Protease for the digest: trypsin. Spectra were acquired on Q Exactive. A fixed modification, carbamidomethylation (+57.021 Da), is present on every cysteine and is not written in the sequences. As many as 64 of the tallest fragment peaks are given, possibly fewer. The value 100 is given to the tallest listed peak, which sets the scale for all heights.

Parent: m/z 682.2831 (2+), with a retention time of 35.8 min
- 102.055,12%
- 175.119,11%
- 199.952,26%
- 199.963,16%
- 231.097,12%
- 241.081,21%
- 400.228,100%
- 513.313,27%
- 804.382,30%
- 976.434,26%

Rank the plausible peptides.
EEEGDCMLPQR
Assignment confidence: 0.99

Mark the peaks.
y1 175.119
y3 400.228
y4 513.313
y6 804.382
y8 976.434
b2-H2O 241.081
a1 102.055
a2 231.097

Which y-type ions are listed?
y1, y3, y4, y6 and y8.

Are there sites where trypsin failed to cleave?
Missed sites: 0.